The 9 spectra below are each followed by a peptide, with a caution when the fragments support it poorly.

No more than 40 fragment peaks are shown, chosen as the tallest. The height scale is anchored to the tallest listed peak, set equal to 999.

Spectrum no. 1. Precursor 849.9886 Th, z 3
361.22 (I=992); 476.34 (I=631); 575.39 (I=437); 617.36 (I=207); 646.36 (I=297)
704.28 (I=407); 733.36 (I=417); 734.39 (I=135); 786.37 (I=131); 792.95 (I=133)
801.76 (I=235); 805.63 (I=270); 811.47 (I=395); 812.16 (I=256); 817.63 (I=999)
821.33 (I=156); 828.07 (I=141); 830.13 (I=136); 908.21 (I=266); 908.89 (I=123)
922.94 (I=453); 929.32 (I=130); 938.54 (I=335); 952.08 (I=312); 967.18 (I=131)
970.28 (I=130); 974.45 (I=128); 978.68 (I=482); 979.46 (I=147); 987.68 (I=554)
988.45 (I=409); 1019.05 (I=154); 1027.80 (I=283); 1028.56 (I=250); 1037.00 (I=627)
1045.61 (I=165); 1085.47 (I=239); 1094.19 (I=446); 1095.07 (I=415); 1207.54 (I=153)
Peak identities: 361.22 -> y_2 +WR, 476.34 -> y_3 +D, 575.39 -> y_4 +V, 646.36 -> y_5 +A, 733.36 -> y_6 +S, 1207.54 -> y_10, 922.94 -> y_15^2, 617.36 -> b_5, 704.28 -> b_6 +S, 786.37 -> b_13^2, 908.21 -> b_15^2 +ED, 952.08 -> b_16^2 +S, 987.68 -> b_17^2 +A, 1037.00 -> b_18^2 +V, 1094.19 -> b_19^2 +D, 801.76 -> b_14-98^2, 938.54 -> b_17-98^2, 1045.61 -> b_19-98^2, 1085.47 -> b_19-18^2, 817.63 -> precursor-98^3, 734.39 -> y_6+i
First choice: KTEEESPS[+79.9663]DEEDDEDSAVDWR (confidence 50%); KTEEES[+79.9663]PSDEEDDEDSAVDWR (confidence 45%)
The fragments leave the site open.

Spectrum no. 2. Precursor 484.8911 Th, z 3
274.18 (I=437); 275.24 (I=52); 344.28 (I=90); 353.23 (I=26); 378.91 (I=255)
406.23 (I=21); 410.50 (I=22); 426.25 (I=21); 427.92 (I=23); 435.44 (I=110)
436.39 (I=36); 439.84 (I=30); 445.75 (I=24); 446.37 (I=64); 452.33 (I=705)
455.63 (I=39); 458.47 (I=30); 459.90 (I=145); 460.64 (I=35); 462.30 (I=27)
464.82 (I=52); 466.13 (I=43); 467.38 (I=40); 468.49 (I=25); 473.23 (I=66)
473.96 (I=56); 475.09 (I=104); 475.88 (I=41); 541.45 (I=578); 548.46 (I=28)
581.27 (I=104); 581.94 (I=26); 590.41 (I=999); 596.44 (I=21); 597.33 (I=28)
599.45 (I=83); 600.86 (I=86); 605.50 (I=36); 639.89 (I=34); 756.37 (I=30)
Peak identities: 274.18 -> y_2 +VR, 599.45 -> y_5 +PID, 344.28 -> b_6^2, 590.41 -> b_10^2, 756.37 -> b_7-98, 378.91 -> b_7-98^2, 541.45 -> b_10-98^2, 581.27 -> y_5-18 or b_10-18^2, 452.33 -> precursor-98^3
First choice: RRDGSDS[+79.9663]PIDVR (confidence 95%)
Chemical formula: C54H94N21O24P
Precursor mass error: -0.2 ppm

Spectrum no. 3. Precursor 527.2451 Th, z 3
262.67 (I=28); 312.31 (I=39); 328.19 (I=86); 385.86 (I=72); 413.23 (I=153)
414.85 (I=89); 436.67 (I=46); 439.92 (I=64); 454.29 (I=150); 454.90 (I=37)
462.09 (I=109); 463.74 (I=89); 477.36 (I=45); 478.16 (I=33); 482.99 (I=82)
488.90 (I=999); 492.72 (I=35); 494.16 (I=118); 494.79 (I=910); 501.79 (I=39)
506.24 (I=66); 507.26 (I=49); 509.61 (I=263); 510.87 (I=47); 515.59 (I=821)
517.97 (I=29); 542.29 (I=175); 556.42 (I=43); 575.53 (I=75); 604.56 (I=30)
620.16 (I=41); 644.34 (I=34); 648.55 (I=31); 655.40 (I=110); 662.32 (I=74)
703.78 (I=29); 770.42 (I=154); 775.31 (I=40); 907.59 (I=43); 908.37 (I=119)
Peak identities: 312.31 -> y_2 +HR, 413.23 -> y_3 +T, 542.29 -> y_4 +E, 655.40 -> y_5 +L, 328.19 -> y_5^2, 770.42 -> y_6 +D, 385.86 -> y_6^2, 492.72 -> y_8^2 +TL, 648.55 -> y_11^2 +SGS[+79.9663], 908.37 -> b_8-17, 454.29 -> b_8-18^2, 494.79 -> precursor-98^3
First choice: QRSGS[+79.9663]TLDLETHR (confidence 55%); QRS[+79.9663]GSTLDLETHR (confidence 35%)
The fragments leave the site open.

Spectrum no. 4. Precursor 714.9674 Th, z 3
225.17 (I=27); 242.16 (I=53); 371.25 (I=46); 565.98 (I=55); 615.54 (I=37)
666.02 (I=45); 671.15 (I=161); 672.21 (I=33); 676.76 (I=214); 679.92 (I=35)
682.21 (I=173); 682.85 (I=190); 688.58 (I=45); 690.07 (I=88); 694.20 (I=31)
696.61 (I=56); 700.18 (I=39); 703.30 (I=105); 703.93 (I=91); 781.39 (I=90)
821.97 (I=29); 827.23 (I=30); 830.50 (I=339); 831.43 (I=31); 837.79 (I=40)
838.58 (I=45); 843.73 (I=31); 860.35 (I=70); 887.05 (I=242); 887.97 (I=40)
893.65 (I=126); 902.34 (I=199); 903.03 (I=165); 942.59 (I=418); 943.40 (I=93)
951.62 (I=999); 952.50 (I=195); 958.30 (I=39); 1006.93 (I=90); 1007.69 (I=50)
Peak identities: 565.98 -> y_9^2, 615.54 -> y_10^2 +V, 679.92 -> y_11^2 +E, 830.50 -> y_13^2 +WD, 887.05 -> y_14^2 +I, 951.62 -> y_15^2 +E, 242.16 -> b_2 +LQ, 371.25 -> b_3 +E, 688.58 -> y_12-98^2, 781.39 -> y_13-98^2, 837.79 -> y_14-98^2, 902.34 -> y_15-98^2, 942.59 -> y_15-18^2, 225.17 -> b_2-17, 682.21 -> precursor-98^3
First choice: LQEIWDEVGES[+79.9663]DDERDK (confidence 90%)
Chemical formula: C86H132N23O39P
Precursor mass error: +0.6 ppm

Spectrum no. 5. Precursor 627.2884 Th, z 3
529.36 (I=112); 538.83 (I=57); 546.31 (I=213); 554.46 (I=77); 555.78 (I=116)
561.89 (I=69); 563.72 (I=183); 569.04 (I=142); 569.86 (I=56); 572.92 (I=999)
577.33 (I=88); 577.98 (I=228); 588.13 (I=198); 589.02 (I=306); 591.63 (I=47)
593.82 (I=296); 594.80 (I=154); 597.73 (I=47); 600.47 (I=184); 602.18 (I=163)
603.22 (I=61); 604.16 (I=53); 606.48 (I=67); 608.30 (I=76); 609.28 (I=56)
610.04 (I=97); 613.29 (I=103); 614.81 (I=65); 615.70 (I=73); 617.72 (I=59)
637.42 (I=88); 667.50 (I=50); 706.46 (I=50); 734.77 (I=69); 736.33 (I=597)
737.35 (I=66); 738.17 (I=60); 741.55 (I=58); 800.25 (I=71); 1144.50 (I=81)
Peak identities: 706.46 -> y_6, 1144.50 -> y_10, 572.92 -> y_10^2, 593.82 -> y_16^3, 637.42 -> b_6, 736.33 -> b_7 +V, 588.13 -> b_11^2, 563.72 -> y_10-18^2, 613.29 -> y_11-18^2, 538.83 -> b_11-98^2
First choice: THLADVVPSSS[+79.9663]PTTMEK (confidence 55%); THLADVVPSS[+79.9663]SPTTMEK (confidence 20%); THLADVVPS[+79.9663]SSPTTMEK (confidence 15%)
The fragments leave the site open.

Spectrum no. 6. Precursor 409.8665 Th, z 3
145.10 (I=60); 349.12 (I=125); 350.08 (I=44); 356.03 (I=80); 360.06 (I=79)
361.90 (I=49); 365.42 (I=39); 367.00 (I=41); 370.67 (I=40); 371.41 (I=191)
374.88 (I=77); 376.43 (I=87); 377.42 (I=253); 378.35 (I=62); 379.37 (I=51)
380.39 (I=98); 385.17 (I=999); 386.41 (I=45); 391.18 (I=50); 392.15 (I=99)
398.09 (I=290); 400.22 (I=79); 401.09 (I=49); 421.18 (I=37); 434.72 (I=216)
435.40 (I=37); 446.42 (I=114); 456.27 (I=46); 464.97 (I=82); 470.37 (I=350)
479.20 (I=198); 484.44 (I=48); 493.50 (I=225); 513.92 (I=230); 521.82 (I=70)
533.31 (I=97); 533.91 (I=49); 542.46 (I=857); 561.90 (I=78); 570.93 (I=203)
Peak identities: 470.37 -> y_8^2, 513.92 -> y_9^2 +S, 542.46 -> y_10^2 +G, 570.93 -> y_11^2 +G, 360.06 -> b_5, 421.18 -> y_8-98^2, 464.97 -> y_9-98^2, 493.50 -> y_10-98^2, 533.31 -> y_10-18^2, 521.82 -> y_11-98^2, 434.72 -> y_7^2 or b_10-98^2, 377.42 -> precursor-98^3
First choice: SGGSALRGS[+79.9663]LSR (confidence 50%); SGGSALRGSLS[+79.9663]R (confidence 45%)
The fragments leave the site open.

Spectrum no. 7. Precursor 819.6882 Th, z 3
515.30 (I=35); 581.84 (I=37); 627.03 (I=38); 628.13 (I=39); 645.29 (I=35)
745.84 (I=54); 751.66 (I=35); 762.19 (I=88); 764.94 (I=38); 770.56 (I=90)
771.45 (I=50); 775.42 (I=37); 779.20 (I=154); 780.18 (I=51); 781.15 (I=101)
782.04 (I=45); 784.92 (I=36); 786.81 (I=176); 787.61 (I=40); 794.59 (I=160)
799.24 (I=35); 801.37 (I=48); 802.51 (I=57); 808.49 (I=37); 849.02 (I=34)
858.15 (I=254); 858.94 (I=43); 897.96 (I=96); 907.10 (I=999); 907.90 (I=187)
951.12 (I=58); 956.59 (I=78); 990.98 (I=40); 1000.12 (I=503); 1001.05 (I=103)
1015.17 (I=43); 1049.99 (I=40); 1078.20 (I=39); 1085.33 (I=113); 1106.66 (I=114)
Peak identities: 794.59 -> y_13^2, 907.10 -> y_15^2 +PQ, 956.59 -> y_16^2 +V, 1000.12 -> y_17^2 +S, 1078.20 -> y_19^2 +GV, 1106.66 -> y_20^2 +G, 645.29 -> b_7, 781.15 -> b_15^2, 799.24 -> y_7-98, 515.30 -> y_9-98^2, 897.96 -> y_15-18^2, 951.12 -> y_17-98^2, 1015.17 -> b_19-98^2, 858.15 -> y_15-98^2 or y_14^2
First choice: MNGGVSVPQPEHPETDQRS[+79.9663]PQS (confidence 85%); MNGGVSVPQPEHPETDQRSPQS[+79.9663] (confidence 10%)
The fragments leave the site open.
Chemical formula: C97H154N31O40PS
Precursor mass error: +0.0 ppm

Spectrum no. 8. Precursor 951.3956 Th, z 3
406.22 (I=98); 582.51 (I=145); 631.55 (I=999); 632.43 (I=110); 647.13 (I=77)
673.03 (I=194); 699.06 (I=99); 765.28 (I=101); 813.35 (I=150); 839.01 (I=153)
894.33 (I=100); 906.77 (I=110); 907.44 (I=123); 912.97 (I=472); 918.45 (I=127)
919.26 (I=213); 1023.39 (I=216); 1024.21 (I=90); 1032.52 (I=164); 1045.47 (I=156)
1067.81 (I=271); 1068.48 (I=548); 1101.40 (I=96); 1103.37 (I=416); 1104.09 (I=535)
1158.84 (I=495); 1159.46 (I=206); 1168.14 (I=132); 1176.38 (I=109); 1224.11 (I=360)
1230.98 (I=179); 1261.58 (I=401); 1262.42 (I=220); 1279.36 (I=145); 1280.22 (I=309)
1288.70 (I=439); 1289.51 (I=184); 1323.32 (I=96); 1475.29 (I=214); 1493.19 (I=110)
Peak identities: 813.35 -> y_7, 1261.58 -> y_11, 631.55 -> y_11^2, 765.28 -> y_13^2 +ST[+79.9663], 839.01 -> y_14^2 +F, 1032.52 -> y_17^2 +EEE, 1103.37 -> y_19^2 +AA, 1224.11 -> y_21^2 +LQ, 1288.70 -> y_22^2 +E, 406.22 -> b_3 +FEE, 647.13 -> b_5 +LQ, 918.45 -> b_8 +AAE, 1176.38 -> b_10 +EE, 582.51 -> y_11-98^2, 673.03 -> y_12-98^2, 894.33 -> y_15-18^2, 1023.39 -> y_17-18^2, 1159.46 -> b_10-17, 1262.42 -> y_11+i
First choice: FEELQAAEEEFST[+79.9663]PPSS[+79.9663]PVFHDAK (confidence 40%); FEELQAAEEEFS[+79.9663]TPPSS[+79.9663]PVFHDAK (confidence 35%); FEELQAAEEEFST[+79.9663]PPS[+79.9663]SPVFHDAK (confidence 10%); FEELQAAEEEFS[+79.9663]TPPS[+79.9663]SPVFHDAK (confidence 10%)
The fragments leave the site open.
Source protein: (thale cress) hypothetical protein (At3g04470, A0A384KM82)
Organism: Arabidopsis thaliana

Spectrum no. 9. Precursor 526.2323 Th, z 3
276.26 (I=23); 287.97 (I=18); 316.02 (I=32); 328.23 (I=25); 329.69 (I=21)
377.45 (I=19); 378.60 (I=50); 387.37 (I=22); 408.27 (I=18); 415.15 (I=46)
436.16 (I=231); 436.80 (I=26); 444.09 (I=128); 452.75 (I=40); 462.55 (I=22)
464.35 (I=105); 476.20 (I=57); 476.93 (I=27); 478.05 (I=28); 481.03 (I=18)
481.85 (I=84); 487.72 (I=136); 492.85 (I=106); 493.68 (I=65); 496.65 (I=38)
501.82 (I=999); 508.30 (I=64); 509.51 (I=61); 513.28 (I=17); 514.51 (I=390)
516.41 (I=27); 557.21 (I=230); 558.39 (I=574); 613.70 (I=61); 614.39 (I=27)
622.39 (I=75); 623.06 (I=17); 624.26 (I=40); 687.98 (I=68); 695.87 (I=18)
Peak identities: 436.16 -> y_7^2, 501.82 -> y_8^2 +M, 558.39 -> y_9^2 +I, 622.39 -> y_10^2 +Q, 464.35 -> y_11^3 +F, 329.69 -> y_6-98^2, 387.37 -> y_7-98^2, 492.85 -> y_8-18^2, 444.09 -> b_4-18, 557.21 -> b_5-18 or y_5-98
First choice: EGFQIMDTS[+79.9663]QRGK (confidence 75%); EGFQIMDT[+79.9663]SQRGK (confidence 20%)
The fragments leave the site open.

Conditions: Sample origin: Arabidopsis thaliana. Protein digestion was performed with trypsin. The mass spectrometer was LTQ Orbitrap. MS2 resolution: low (0.5 m/z tolerance).